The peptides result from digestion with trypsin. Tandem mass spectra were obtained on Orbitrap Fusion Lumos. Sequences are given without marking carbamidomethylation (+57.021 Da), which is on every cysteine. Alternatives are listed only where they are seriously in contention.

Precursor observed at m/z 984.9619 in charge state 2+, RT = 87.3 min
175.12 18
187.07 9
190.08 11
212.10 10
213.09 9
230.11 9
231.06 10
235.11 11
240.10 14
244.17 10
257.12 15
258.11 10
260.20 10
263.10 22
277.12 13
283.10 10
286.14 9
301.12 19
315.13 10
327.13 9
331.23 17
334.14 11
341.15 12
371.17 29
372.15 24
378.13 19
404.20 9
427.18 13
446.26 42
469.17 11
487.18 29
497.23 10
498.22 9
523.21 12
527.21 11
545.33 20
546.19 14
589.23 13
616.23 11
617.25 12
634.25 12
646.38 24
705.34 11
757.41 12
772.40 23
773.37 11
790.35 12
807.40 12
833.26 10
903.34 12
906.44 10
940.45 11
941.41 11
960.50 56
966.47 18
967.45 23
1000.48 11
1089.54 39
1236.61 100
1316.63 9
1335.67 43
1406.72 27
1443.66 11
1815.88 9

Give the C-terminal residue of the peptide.
It is lysine (K).

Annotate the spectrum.
187.07 (int. EG); 212.10 (int. QT-H2O); 230.11 (int. QT); 231.06 (int. DD); 235.11 (a2); 240.10 (int. EQ-H2O); 257.12 (int. GQA); 258.11 (int. EQ); 260.20 (y2); 263.10 (b2); 277.12 (int. FE); 286.14 (int. VDA); 301.12 (int. DGQ); 315.13 (int. GEQ); 331.23 (y3); 334.14 (int. FEG); 372.15 (int. DGQA); 378.13 (b3); 446.26 (y4); 545.33 (y5); 546.19 (b5-NH3); 616.23 (b6-H2O); 634.25 (b6); 646.38 (y6); 757.41 (y7-NH3); 960.50 (y9); 1089.54 (y10); 1236.61 (y11); 1335.67 (y12); 1406.72 (y13)

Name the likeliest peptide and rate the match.
FDDGQAVFEGEQTVDALK
Match confidence: very high, 99%

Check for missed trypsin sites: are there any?
None present.

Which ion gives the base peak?
At m/z 1236.61: y11, corresponding to the last 11 residues (FEGEQTVDALK), charge 1+.